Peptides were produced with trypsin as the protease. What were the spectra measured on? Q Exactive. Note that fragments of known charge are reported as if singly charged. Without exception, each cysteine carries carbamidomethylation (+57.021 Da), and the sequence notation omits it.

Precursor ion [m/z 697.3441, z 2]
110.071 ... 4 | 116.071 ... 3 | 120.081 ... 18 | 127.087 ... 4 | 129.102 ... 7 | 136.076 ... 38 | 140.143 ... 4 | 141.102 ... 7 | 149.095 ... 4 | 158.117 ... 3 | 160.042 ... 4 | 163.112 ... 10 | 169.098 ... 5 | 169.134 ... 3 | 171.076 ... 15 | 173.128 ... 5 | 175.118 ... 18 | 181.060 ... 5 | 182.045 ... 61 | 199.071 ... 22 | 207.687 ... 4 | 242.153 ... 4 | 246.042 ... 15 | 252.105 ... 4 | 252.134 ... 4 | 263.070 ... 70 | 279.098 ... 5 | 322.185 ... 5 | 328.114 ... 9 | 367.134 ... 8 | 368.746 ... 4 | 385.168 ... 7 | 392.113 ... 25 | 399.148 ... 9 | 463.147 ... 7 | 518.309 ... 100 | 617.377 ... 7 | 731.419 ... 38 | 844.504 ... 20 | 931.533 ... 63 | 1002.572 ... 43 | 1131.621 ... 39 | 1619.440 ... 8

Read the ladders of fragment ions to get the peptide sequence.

The precursor ion (m/z 697.3441, charge 2+) has a neutral mass of 1392.674 Da.

Beginning at water plus a proton (19.018), read the y ions from the C-terminus:
y1 175.118: +156.100 = R
y2 322.185: +147.067 = F
y4 518.309: +196.124 = a mass that would fit P + V
y5 617.377: +99.068 = V
y6 731.419: +114.042 = N
y7 844.504: +113.085 = L/I
y8 931.533: +87.029 = S
y9 1002.572: +71.039 = A
y10 1131.621: +129.049 = E
From the last y ion up to MH+: 262.06 = a mass that would fit D + M(+15.99)

From a start of one proton (1.007), the b ions read from the N-terminal end:
b2 263.070: +262.063 = a mass that would fit D + M(+15.99), or M + M
b3 392.113: +129.043 = E
b4 463.147: +71.034 = A

That gives [262.063 Da]EASLNV[196.124 Da]FR; these steps do not settle the rest. Read L as L or I.

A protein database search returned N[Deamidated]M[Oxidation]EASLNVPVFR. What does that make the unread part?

262.063 = N[Deamidated]M[Oxidation] (calculated 262.062)
196.124 = PV (calculated 196.121)
Total: 1392.671 Da calculated, 1392.674 Da from the precursor.

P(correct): 0.99
Peak identities: 120.081 [F immonium]; 175.118 [y(1)+]; 199.071 [b(2)-CH4SO+]; 246.042 [b(2)-NH3+]; 263.070 [b(2)+]; 322.185 [y(2)+]; 328.114 [b(3)-CH4SO+]; 392.113 [b(3)+]; 399.148 [b(4)-CH4SO+]; 463.147 [b(4)+]; 518.309 [y(4)+]; 617.377 [y(5)+]; 731.419 [y(6)+]; 844.504 [y(7)+]; 931.533 [y(8)+]; 1002.572 [y(9)+]; 1131.621 [y(10)+]